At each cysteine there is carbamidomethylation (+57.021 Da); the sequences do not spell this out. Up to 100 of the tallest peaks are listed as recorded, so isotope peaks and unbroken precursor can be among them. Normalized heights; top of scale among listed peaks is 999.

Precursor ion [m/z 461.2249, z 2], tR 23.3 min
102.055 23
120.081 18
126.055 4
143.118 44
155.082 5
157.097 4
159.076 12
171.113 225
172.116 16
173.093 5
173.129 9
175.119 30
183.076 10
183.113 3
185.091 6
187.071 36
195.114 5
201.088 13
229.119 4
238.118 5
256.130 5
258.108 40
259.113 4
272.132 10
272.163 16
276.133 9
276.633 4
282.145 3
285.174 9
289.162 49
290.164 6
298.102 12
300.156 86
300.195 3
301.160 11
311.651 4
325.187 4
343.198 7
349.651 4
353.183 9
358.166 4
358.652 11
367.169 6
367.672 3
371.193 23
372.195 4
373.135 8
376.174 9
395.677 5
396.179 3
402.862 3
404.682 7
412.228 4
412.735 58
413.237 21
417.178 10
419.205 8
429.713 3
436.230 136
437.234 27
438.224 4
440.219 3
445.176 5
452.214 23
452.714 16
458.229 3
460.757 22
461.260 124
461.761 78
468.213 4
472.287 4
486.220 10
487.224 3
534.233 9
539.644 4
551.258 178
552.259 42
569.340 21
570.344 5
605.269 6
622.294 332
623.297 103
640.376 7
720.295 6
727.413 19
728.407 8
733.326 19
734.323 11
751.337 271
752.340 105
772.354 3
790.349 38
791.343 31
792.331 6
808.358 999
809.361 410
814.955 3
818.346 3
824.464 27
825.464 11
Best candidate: IGEADFNR
Confidence: 99%
Mods: none; Monoisotopic mass: 920.4352 Da; Error: +0.1 ppm; Backbone bonds with an ion: 7 of 7; Stretches of unproven order: none
Fragment annotation: 175.119 is y1+ | 289.162 is y2+ | 436.230 is y3+ | 551.258 is y4+ | 276.133 is y4++ | 622.294 is y5+ | 311.651 is y5++ | 751.337 is y6+ | 376.174 is y6++ | 808.358 is y7+ | 404.682 is y7++ | 171.113 is b2+ | 300.156 is b3+ | 371.193 is b4+ | 486.220 is b5+ | 419.205 is y3-NH3+ | 534.233 is y4-NH3+ | 605.269 is y5-NH3+ | 733.326 is y6-H2O+ | 367.169 is y6-H2O++ | 790.349 is y7-H2O+ | 395.677 is y7-H2O++ | 282.145 is b3-H2O+ | 353.183 is b4-H2O+ | 468.213 is b5-H2O+ | 143.118 is a2+ | 272.163 is a3+ | 343.198 is a4+ | 159.076 is GE-CO internal | 173.093 is EA-CO internal | 183.076 is EA-H2O internal | 187.071 is GE internal | 201.088 is EA internal | 258.108 is GEA internal | 373.135 is GEAD internal | 102.055 is imm E | 120.081 is imm F | 172.116 is b2+ iso1 | 259.113 is GEA internal iso1 | 276.633 is y4++ iso1 | 290.164 is y2+ iso1 | 301.160 is b3+ iso1 | 367.672 is y6-H2O++ iso1 | 372.195 is b4+ iso1 | 396.179 is y7-H2O++ iso1 | 437.234 is y3+ iso1 | 487.224 is b5+ iso1 | 552.259 is y4+ iso1 | 623.297 is y5+ iso1 | 752.340 is y6+ iso1 | 809.361 is y7+ iso1

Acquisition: Conditions of this sample: run type: standard. Precursors were fragmented using HCD. These are synthetic peptides, not a digest.